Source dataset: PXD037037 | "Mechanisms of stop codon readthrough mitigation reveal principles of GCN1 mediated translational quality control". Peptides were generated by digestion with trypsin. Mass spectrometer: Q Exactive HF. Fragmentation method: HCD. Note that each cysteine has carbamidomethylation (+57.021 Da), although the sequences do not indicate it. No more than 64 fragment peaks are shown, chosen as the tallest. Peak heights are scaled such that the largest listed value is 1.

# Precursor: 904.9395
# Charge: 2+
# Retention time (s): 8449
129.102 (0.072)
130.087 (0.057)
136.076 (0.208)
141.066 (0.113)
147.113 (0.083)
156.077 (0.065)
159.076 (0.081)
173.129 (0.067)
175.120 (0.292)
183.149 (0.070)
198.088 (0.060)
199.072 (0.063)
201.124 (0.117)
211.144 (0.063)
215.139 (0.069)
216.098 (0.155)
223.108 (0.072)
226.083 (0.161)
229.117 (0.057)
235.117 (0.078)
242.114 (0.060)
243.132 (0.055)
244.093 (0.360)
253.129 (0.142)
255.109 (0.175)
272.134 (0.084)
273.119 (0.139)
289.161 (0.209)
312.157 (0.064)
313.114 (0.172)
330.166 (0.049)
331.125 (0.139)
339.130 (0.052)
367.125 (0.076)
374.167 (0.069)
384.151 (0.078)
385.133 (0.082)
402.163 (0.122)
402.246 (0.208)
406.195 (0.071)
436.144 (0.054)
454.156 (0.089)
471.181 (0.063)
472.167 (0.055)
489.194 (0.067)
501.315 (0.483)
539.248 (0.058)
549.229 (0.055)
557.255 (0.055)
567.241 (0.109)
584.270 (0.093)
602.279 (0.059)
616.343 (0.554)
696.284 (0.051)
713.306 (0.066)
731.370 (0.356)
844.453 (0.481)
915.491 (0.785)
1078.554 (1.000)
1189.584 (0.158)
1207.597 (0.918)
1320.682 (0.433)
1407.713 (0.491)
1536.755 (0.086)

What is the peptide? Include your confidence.
GTNESLEYALDDVINR (high, 99%)

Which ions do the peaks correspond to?
136.076 (imm Y); 141.066 (b2-H2O); 159.076 (b2); 173.129 (int(SL-CO)); 175.120 (y1); 198.088 (int(TN-H2O)); 201.124 (int(SL)); 215.139 (int(LE-CO)); 216.098 (int(TN)); 226.083 (int(NE-H2O)); 229.117 (int(LD)); 243.132 (int(LE)); 244.093 (int(NE)); 255.109 (b3-H2O); 272.134 (y2-NH3); 273.119 (b3); 289.161 (y2); 312.157 (int(ESL-H2O)); 313.114 (int(NES-H2O)); 330.166 (int(ESL)); 331.125 (int(NES)); 374.167 (a4); 384.151 (b4-H2O); 385.133 (b4-NH3); 402.163 (b4); 402.246 (y3); 406.195 (int(LEY)); 471.181 (b5-H2O); 472.167 (b5-NH3); 489.194 (b5); 501.315 (y4); 584.270 (b6-H2O); 602.279 (b6); 616.343 (y5); 713.306 (b7-H2O); 731.370 (y6); 844.453 (y7); 915.491 (y8); 1078.554 (y9); 1189.584 (y10-H2O); 1207.597 (y10); 1320.682 (y11); 1407.713 (y12); 1536.755 (y13)

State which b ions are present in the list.
b2, b3, b4, b5 and b6.

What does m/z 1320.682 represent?
Peak m/z 1320.682 -> y11: the last 11 residues (LEYALDDVINR), charge 1+.

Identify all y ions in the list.
y1, y2, y3, y4, y5, y6, y7, y8, y9, y10, y11, y12 and y13.

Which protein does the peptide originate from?
Guanosine-3',5'-bis(diphosphate) 3'-pyrophosphohydrolase MESH1 (CELE_ZK909.3, O18307, Caenorhabditis elegans), residues 211 to 226.